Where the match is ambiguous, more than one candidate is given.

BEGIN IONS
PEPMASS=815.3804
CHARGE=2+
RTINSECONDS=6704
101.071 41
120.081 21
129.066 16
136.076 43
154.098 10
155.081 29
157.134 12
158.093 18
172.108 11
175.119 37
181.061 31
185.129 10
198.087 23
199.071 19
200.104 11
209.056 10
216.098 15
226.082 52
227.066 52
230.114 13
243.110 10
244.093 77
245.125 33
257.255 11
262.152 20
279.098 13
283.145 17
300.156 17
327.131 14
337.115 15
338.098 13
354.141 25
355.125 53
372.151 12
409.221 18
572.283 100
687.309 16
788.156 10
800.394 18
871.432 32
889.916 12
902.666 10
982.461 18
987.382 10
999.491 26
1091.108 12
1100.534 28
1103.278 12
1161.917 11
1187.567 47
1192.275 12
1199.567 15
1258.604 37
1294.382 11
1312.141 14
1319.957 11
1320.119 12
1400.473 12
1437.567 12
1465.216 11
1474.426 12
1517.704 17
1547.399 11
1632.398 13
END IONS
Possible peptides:
1. QDQASTQALDYFSR, 0.99
Chemical formula: C69H104N20O26
Intensity explained: 67%
Organism: Mytilus galloprovincialis
Neutral mass: 1628.746 Da
Residues the ladder does not order: Q1-D2
Annotated peaks:
175.119	y1 +R
262.152	y2 +S
409.221	y3 +F
572.283	y4 +Y
687.309	y5 +D
800.394	y6 +L
871.432	y7 +A
999.491	y8 +Q
1100.534	y9 +T
1187.567	y10 +S
1258.604	y11 +A
244.093	b2 +QD
372.151	b3 +Q
158.093	y1-NH3
245.125	y2-NH3
982.461	y8-NH3
226.082	b2-H2O
227.066	b2-NH3
354.141	b3-H2O
355.125	b3-NH3
101.071	a1
216.098	a2
157.134	internal-AL-CO
172.108	internal-QA-CO
185.129	internal-AL
200.104	internal-QA
230.114	internal-TQ
279.098	internal-DY
300.156	internal-ALD
120.081	imm(F)
136.076	imm(Y)

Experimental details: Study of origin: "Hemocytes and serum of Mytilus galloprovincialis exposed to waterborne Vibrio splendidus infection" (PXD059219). Sample: Mytilus galloprovincialis. Experimental condition: run type: fraction series; material: hemocytes; tmt mix: 5 control and 5 Vibrio splendidus infected pools; fraction: high pH fraction 1. Cleaved with trypsin. Source instrument: LTQ Orbitrap Elite.